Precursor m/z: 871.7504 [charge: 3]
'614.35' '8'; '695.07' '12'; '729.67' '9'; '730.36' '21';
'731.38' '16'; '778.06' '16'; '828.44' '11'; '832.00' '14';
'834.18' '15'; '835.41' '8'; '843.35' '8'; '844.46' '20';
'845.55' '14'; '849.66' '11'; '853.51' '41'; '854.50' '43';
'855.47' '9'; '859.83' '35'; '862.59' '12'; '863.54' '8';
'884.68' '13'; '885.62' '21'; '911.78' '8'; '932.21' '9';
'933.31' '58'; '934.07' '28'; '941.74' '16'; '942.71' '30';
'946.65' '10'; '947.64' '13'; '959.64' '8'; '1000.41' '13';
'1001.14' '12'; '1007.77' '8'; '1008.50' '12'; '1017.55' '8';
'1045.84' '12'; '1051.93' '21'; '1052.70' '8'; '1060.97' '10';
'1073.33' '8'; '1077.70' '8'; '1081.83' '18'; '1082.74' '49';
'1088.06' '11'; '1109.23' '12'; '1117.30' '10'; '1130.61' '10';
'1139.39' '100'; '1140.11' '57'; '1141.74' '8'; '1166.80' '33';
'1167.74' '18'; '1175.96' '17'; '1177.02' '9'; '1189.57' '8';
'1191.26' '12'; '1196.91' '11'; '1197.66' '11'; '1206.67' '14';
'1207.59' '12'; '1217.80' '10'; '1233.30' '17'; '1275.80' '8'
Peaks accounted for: none made
Rank 1: unknown

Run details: Organism: Clostridioides difficile 630. The proteins underwent trypsin digestion. MS2 spectra: CID, acquired on LTQ Orbitrap Velos. Fragment masses are of low resolution, good to about 0.5 m/z.